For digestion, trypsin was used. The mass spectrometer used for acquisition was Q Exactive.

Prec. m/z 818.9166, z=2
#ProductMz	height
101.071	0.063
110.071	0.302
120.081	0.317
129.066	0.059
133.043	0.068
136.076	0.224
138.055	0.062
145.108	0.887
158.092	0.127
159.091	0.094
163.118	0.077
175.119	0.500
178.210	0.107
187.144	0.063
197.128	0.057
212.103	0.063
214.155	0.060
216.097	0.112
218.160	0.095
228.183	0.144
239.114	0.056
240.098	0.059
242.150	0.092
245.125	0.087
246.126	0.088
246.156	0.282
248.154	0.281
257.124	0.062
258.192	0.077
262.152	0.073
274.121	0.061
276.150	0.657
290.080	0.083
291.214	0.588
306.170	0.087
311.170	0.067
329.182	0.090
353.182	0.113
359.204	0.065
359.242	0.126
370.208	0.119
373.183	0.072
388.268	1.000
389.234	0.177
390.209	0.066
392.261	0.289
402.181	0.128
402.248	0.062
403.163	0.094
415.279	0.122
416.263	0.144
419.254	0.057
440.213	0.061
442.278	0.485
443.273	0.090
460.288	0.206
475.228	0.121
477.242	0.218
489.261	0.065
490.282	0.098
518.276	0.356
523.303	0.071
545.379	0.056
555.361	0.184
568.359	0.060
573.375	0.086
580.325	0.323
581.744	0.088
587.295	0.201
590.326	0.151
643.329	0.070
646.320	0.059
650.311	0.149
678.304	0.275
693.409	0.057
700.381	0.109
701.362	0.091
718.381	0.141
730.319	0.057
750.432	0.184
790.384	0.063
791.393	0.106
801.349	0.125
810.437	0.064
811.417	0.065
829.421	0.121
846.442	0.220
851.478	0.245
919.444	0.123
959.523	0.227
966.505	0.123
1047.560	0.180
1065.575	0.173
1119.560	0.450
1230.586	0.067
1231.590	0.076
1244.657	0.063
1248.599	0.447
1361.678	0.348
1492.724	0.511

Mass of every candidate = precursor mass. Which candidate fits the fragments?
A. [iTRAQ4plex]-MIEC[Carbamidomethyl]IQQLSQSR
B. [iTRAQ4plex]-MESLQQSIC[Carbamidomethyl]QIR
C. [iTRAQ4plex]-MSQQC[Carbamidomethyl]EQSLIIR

Answer: A
Tally of matched b and y ions: 17 for A, 4 for B and 3 for C.

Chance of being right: 0.99
Fragment matches: 101.071 = imm. Q, 133.043 = imm. C(cam), 145.108 = cleaved tag, 158.092 = y1-NH3, 175.119 = y1, 245.125 = y2-NH3, 248.154 = a1, 262.152 = y2, 276.150 = b1, 311.170 = internal-QLS-H2O, 329.182 = internal-QLS, 370.208 = internal-IQQ, 373.183 = y3-NH3, 389.234 = b2, 390.209 = y3, 402.181 = internal-C[Carbamidomethyl]IQ, 403.163 = internal-IEC[Carbamidomethyl], 477.242 = y4, 490.282 = a3, 518.276 = b3, 590.326 = y5, 650.311 = a4, 678.304 = b4, 700.381 = y6-H2O, 701.362 = y6-NH3, 718.381 = y6, 791.393 = b5, 829.421 = y7-NH3, 846.442 = y7, 919.444 = b6, 959.523 = y8, 1119.560 = y9, 1230.586 = b9-NH3, 1231.590 = b9-NH3 isotope, 1248.599 = y10, 1361.678 = y11